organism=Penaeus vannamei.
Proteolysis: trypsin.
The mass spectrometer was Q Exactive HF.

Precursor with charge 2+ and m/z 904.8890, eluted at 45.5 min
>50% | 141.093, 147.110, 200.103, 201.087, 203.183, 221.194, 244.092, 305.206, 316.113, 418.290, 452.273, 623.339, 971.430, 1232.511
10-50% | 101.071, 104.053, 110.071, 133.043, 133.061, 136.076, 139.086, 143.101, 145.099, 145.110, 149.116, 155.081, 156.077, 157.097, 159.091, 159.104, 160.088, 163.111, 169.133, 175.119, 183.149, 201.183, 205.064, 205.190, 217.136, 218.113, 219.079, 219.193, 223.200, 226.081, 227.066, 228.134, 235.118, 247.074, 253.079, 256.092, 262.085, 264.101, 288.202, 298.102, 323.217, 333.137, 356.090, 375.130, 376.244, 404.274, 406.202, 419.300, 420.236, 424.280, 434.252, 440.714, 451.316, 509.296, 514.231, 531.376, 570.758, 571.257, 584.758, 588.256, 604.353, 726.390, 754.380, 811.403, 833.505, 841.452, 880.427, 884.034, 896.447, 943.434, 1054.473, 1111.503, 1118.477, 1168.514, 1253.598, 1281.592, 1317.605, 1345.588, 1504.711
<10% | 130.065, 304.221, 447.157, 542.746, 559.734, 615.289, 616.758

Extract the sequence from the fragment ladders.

The precursor at m/z 904.8890, charge 2+, has a neutral mass of 1807.763 Da.

b ladder, read from the N-terminal end, beginning with a proton (1.007):
b1 452.273: +451.266 = F with the terminal +304.21
b2 509.296: +57.023 = G
b3 623.339: +114.043 = N
b4 754.380: +131.041 = M
b5 811.403: +57.023 = G
b6 971.430: +160.027 = C(+57.02)
b7 1118.477: +147.047 = M(+15.99)
b(n) 1232.511: +114.034 = tentatively N, or G + G
b(n) 1345.588: +113.077 = L/I
Whole peptide (MH+, less water) minus the last b ion: 445.17 = a gap of unknown composition

These steps get as far as (+304.21)-FGNMGC(+57.02)M(+15.99){114.034}L{445.17}, leaving the gaps open. I and L are not distinguished.

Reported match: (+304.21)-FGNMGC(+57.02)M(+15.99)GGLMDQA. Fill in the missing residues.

114.034 = GG (calculated 114.043)
445.17 = MDQA (calculated 445.163)
The whole peptide comes to 1807.767 Da, against 1807.763 measured.

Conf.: very high, 99%
Explained peaks: 218.113 is y2 | 333.137 is y3 | 452.273 is b1 | 509.296 is b2 | 623.339 is b3 | 754.380 is b4 | 811.403 is b5 | 971.430 is b6 | 1118.477 is b7 | 1232.511 is b9 | 1345.588 is b10 | 200.103 is y2-H2O | 201.087 is y2-NH3 | 316.113 is y3-NH3 | 447.157 is y4-NH3 | 1054.473 is b7-CH4SO | 1168.514 is b9-CH4SO | 1281.592 is b10-CH4SO | 424.280 is a1 | 726.390 is a4 | 943.434 is a6 | 228.134 is GGL internal | 262.085 is M(+15.99)GG internal | 375.130 is MDQ internal | 101.071 is Q immonium | 104.053 is M immonium | 133.043 is C(cam) immonium